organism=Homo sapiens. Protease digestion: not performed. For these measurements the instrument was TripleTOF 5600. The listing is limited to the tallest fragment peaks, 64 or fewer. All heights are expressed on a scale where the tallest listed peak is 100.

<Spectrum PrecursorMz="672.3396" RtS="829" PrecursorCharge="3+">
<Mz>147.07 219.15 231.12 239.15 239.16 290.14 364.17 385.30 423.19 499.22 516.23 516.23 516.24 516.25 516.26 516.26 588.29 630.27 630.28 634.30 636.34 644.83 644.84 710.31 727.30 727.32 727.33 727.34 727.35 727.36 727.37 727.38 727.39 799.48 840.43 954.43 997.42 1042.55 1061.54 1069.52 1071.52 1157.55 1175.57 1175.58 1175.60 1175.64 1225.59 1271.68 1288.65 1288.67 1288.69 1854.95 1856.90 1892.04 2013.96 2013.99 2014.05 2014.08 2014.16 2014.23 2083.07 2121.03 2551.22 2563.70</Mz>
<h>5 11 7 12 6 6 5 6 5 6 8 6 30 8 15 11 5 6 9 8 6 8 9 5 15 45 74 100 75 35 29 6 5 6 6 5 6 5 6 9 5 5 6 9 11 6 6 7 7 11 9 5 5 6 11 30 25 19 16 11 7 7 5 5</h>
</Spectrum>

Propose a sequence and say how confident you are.
FVKHSTVFDNLPNPEDR
Assignment confidence: high
Could also be: n/a

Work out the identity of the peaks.
219.15 a2; 290.14 y2; 364.17 y6^2+; 499.22 y4-NH3; 516.24 y4; 588.29 b10^2+; 630.28 y5; 636.34 b11-NH3^2+; 644.84 b11^2+; 710.31 y6-NH3; 727.34 y6; 840.43 y7; 1061.54 b9; 1069.52 y9; 1157.55 b10-H2O; 1175.58 b10; 1288.67 b11